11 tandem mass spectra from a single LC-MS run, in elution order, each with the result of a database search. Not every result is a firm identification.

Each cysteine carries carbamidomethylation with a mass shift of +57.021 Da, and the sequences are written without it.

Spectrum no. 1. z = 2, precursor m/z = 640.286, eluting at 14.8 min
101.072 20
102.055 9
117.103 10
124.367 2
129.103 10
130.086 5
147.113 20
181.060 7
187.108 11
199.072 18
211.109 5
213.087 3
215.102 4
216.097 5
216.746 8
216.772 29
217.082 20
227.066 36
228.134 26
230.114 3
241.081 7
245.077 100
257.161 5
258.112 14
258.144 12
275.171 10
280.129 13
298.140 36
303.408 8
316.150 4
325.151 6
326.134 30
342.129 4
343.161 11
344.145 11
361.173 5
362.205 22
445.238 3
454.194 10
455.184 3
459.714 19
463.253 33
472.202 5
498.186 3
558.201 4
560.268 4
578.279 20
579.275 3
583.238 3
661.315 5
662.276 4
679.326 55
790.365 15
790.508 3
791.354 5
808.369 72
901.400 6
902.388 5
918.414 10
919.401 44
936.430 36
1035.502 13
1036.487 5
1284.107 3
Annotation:
101.072	imm. Q
102.055	a1+
129.103	y1-H2O+
130.086	y1-NH3+
147.113	y1+
187.108	internal DV-CO
215.102	internal DV
216.097	internal SQ
217.082	a2+
227.066	b2-H2O+
228.134	internal VQ
245.077	b2+
257.161	y2-H2O+
258.144	y2-NH3+
275.171	y2+
316.150	a3+
326.134	b3-H2O+
343.161	internal DVQ
344.145	b3+
362.205	y3+
445.238	y4-H2O+
454.194	b4-H2O+
455.184	b4-NH3+
459.714	y8-H2O++
463.253	y4+
472.202	b4+
560.268	y5-H2O+
578.279	y5+
583.238	b5-H2O+
661.315	y6-H2O+
679.326	y6+
790.365	y7-H2O+
808.369	y7+
918.414	y8-H2O+
919.401	y8-NH3+
936.430	y8+
1035.502	y9+
Suggested sequence: EDVQETDTSQK, 99%
Neutral mass: 1278.557 Da
Cleavage: one end was not made by the enzyme

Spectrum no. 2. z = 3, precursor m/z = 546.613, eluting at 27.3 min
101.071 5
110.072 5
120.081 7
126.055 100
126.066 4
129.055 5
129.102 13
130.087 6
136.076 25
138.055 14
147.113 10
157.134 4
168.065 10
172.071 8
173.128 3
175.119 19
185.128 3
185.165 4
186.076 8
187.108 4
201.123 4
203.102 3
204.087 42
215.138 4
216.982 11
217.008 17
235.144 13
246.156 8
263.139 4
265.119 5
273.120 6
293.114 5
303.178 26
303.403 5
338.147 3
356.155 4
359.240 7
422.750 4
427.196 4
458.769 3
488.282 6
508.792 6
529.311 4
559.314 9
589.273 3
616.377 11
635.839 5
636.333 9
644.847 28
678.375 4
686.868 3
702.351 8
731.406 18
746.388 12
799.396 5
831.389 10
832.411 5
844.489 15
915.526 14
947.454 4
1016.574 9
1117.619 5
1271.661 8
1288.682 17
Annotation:
101.071	imm. Q
120.081	imm. F
129.102	y1-H2O+
130.087	y1-NH3+
147.113	y1+
187.108	y2-NH3+
508.792	y11++
559.314	y12++
831.389	b7-NH3+
1016.574	y11+
1117.619	y12+
Suggested sequence: DQEFTVKSKGAGGQGK selected as M+1, 20%; DQ(+0.98)EFTVKSKGAGGQGK, 10%
A deamidated peptide is hard to tell from a heavier isotope of the unmodified one.
Neutral mass: 1636.817 Da (M+1 peak)

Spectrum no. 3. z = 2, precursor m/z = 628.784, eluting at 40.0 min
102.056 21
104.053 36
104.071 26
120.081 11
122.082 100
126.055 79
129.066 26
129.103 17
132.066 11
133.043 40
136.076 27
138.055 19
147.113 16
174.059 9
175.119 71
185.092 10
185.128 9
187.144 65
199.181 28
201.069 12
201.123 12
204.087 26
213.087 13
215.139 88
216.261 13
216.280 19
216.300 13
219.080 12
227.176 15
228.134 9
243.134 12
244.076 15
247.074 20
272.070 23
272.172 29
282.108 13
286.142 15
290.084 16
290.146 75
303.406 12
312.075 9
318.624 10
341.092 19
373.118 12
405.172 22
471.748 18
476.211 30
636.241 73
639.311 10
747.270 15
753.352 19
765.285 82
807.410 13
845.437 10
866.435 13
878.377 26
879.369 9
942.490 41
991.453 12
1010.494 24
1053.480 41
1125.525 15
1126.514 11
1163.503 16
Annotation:
104.053	imm. M
120.081	imm. F
175.119	y1+
219.080	a2+
247.074	b2+
373.118	b4-H2O+
639.311	y3+
753.352	y4+
866.435	y5+
1010.494	y7+
1125.525	y8+
Suggested sequence: MDGSLNFN(+203.08)R, 35%
Neutral mass: 1255.553 Da

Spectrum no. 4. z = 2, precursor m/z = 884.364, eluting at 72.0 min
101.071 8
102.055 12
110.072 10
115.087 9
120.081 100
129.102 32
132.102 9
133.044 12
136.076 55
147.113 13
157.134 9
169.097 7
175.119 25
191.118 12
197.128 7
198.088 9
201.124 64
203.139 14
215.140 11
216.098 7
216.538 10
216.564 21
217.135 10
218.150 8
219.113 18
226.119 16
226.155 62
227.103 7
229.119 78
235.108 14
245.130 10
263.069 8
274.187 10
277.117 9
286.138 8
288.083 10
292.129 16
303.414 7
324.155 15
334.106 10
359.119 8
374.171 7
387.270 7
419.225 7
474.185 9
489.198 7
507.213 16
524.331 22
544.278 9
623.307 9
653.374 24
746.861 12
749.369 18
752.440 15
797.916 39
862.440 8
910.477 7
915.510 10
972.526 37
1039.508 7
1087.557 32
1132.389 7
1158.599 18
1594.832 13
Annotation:
101.071	imm. Q
102.055	imm. E
120.081	imm. F
132.102	y1+
133.044	imm. C(cam)
136.076	imm. Y
203.139	y2+
292.129	b2+
1132.389	b9+
Suggested sequence: YQEDTCYGDAGSAFAI, 65%
Neutral mass: 1766.713 Da

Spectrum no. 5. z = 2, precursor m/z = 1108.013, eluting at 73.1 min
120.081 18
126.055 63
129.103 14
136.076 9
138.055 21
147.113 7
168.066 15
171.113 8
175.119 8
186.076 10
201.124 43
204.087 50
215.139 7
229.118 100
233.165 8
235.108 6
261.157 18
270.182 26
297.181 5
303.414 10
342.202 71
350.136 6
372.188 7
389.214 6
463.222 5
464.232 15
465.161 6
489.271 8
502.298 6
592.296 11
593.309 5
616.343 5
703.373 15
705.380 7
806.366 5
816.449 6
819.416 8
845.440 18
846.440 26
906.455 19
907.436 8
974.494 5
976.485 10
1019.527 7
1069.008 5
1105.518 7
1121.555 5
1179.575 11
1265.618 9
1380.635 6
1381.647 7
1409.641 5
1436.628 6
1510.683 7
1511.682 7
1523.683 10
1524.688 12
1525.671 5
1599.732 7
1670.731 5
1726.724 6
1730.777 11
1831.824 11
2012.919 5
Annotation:
120.081	imm. F
129.103	y1-H2O+
147.113	y1+
201.124	a2+
229.118	b2+
235.108	internal FS
261.157	y2+
342.202	b3+
350.136	internal FSD
372.188	y3-NH3+
389.214	y3+
463.222	internal LFSD
465.161	internal FSDD
489.271	b4+
502.298	y4+
616.343	y5+
703.373	y6+
806.366	b7+
816.449	y7+
976.485	y8+
1105.518	y9+
1409.641	y10+
1524.688	y11+
1726.724	y13+
Suggested sequence: DLLFSDDT(+203.08)ECLSNLQNK, 40%; DLLFSDDTECLSN(+203.08)LQNK, 25%; DLLFSDDTECLS(+203.08)NLQNK, 10%
Positional isomers that this scan does not fully resolve.
Neutral mass: 2214.011 Da

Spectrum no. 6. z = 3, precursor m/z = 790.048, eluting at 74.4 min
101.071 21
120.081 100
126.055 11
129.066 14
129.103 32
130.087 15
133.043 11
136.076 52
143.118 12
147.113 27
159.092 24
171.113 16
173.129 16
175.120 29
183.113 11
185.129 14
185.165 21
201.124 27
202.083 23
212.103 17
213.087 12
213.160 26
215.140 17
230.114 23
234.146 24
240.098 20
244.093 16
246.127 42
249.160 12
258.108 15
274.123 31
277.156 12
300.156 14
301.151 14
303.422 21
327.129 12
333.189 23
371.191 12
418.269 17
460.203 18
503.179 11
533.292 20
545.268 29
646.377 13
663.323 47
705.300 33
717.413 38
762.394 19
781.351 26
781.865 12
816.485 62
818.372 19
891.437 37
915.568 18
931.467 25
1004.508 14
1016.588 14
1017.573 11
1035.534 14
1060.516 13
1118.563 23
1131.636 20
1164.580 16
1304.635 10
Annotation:
101.071	a1+
120.081	imm. F
129.103	y1-H2O+
130.087	y1-NH3+
147.113	y1+
201.124	y4-NH3++
234.146	y2+
240.098	b2-NH3+
300.156	internal ALD
371.191	internal ALDA
418.269	y4+
533.292	y5+
646.377	y6+
717.413	y7+
816.485	y8+
915.568	y9+
1016.588	y10+
1131.636	y11+
Suggested sequence: QQNSN(+0.98)GGFSSTQDTVVALDALSK, 55%; Q(+0.98)QNSNGGFSSTQDTVVALDALSK, 15%; QQN(+0.98)SNGGFSSTQDTVVALDALSK, 10%; QQ(+0.98)NSNGGFSSTQDTVVALDALSK, 5%
Positional isomers that this scan does not fully resolve.
Neutral mass: 2367.122 Da

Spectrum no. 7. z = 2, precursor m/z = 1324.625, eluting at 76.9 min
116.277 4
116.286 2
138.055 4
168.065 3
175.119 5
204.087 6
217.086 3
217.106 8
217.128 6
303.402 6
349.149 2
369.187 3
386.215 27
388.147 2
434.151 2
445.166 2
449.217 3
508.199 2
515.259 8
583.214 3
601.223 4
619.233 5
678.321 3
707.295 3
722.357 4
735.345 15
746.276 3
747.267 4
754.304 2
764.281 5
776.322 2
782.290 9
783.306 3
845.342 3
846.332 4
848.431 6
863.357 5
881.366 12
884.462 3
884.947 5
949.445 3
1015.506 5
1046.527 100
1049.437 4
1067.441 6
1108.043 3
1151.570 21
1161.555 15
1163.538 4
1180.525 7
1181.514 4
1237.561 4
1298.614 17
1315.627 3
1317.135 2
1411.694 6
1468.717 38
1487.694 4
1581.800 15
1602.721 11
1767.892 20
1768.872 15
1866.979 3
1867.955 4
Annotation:
175.119	y1+
349.149	internal GQY
369.187	y3-NH3+
386.215	y3+
388.147	internal N(+0.98)SGQ
434.151	b5+
449.217	internal YVW
515.259	y4+
601.223	b7-H2O+
619.233	b7+
678.321	y5+
735.345	y6+
754.304	a8+
764.281	b8-H2O+
782.290	b8+
848.431	y7+
863.357	b9-H2O+
881.366	b9+
1015.506	y17++
1046.527	y9+
1049.437	b10-H2O+
1067.441	b10+
1108.043	y19++
1151.570	y20++
1161.555	y10+
1180.525	b11+
1237.561	b12+
1298.614	y11+
1315.627	precursor-H2O++
1411.694	y12+
1468.717	y13+
1487.694	b14+
1581.800	y14+
1602.721	b15+
1767.892	y15+
1866.979	y16+
Suggested sequence: SSGN(+0.98)SGQYVWIGLHDPTLGYEPNR, 95%
Protein's organism: Mus musculus
Neutral mass: 2647.235 Da

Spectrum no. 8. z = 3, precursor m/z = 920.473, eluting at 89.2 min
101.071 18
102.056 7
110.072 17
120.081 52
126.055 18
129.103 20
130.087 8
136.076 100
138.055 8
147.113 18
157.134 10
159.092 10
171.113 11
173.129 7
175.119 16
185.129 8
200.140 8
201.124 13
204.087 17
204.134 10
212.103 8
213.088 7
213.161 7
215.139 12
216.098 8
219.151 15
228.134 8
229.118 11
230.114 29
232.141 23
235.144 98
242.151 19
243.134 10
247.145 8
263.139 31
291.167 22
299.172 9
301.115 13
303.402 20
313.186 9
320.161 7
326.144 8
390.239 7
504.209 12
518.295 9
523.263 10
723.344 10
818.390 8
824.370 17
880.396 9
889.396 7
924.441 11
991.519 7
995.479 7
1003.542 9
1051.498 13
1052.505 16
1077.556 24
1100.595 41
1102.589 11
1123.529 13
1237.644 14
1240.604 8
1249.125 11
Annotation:
101.071	imm. Q
102.056	imm. E
110.072	imm. H
120.081	imm. F
129.103	y1-H2O+
130.087	y1-NH3+
136.076	imm. Y
147.113	y1+
200.140	internal QV-CO
201.124	internal DL-CO
204.134	y2+
212.103	internal TQ-H2O
213.161	internal VI
215.139	internal LE-CO
216.098	internal GGT
228.134	internal QV
229.118	internal DL
230.114	internal TQ
235.144	a2+
242.151	internal IQ
243.134	internal LE
263.139	b2+
291.167	y3+
301.115	internal QGD
320.161	b3+
390.239	y4+
518.295	y5+
991.519	y18++
1003.542	y10+
1077.556	y20++
1100.595	y11+
1237.644	y12+
1240.604	y24-NH3++
1249.125	y24++
Suggested sequence: YVGGTQGDLEEIFLHPGESVIQVSGK, 90%
Protein's organism: Mus musculus
Neutral mass: 2758.397 Da
Cleavage: one end was not made by the enzyme

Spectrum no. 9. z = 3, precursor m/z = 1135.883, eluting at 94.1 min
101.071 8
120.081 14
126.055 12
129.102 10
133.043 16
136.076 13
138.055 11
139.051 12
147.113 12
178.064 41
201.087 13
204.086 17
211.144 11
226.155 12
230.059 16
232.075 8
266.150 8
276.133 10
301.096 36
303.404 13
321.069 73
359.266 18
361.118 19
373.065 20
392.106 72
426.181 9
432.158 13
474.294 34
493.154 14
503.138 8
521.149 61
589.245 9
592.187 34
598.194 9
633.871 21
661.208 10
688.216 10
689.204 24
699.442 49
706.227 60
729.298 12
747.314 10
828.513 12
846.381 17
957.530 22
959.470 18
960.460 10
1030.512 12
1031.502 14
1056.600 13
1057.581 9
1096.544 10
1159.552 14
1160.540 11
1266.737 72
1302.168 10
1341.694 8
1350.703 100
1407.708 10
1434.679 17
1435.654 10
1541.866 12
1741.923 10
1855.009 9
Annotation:
101.071	imm. Q
120.081	imm. F
129.102	y1-H2O+
133.043	a1+
136.076	imm. Y
147.113	y1+
201.087	internal AE
211.144	internal PL
226.155	internal PK
232.075	internal CA
266.150	internal PPA
276.133	internal FQ
321.069	b2+
359.266	y3+
361.118	internal CAE
392.106	b3+
426.181	internal PPAC
432.158	internal CAEA
474.294	y4+
493.154	a4+
503.138	b4-H2O+
521.149	b4+
589.245	internal PPACY
592.187	b5+
633.871	y11++
688.216	b6-H2O+
689.204	b6-NH3+
699.442	y6+
706.227	b6+
957.530	y8+
1056.600	y9+
1266.737	y11+
1302.168	y23++
1341.694	y24-H2O++
1350.703	y24++
1407.708	y25++
1541.866	y13+
1741.923	y15+
1855.009	y16+
Suggested sequence: CCAEANPPACYGTVLAEFQPLVEEPKN(+0.98)LVK, 99%
Protein's organism: Mus musculus
Neutral mass: 3404.627 Da

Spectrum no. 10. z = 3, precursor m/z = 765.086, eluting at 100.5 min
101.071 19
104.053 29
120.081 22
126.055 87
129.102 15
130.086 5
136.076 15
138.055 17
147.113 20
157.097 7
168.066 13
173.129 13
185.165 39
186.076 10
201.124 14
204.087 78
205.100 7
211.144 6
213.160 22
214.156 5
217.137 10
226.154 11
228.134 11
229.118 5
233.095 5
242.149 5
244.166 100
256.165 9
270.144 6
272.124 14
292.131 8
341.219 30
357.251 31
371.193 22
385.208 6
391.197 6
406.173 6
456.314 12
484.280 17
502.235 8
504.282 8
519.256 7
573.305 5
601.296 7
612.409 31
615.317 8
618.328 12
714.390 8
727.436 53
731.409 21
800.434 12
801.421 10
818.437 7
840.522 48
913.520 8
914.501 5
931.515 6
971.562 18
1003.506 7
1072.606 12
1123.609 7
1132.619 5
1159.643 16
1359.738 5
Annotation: none
Suggested sequence: not identified
Neutral mass: 2292.236 Da

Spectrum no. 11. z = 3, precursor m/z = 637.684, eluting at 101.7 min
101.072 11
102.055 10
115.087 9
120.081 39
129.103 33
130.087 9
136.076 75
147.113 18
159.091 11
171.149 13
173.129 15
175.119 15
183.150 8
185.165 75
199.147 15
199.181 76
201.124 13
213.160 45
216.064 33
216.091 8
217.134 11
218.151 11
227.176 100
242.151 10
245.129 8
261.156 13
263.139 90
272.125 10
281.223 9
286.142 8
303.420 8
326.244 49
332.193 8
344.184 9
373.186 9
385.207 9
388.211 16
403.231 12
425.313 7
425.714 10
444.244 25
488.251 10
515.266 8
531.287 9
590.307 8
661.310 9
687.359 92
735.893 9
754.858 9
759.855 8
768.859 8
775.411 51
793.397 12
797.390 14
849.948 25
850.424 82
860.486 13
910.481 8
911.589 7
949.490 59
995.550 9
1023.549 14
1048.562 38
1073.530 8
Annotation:
101.072	imm. Q
120.081	imm. F
129.103	y1-H2O+
130.087	y1-NH3+
136.076	imm. Y
147.113	y1+
185.165	a2+
213.160	b2+
261.156	y3+
326.244	b3+
332.193	y4+
373.186	internal PFQ
388.211	y8++
403.231	y5+
531.287	y6+
590.307	y11++
775.411	y8+
793.397	y15++
849.948	y16++
860.486	b8+
995.550	a9+
1023.549	b9+
Suggested sequence: VLIDGVLQYLPFQAAGGK plus a sodium ion in place of a proton (+21.982 Da), site not determined, 90%
Protein's organism: Mus musculus
Neutral mass: 1910.030 Da

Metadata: The study covers Homo sapiens and Mus musculus. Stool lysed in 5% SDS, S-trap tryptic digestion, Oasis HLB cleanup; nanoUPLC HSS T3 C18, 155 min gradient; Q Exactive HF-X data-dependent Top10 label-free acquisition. Cleaved with trypsin. Fragmentation used: HCD.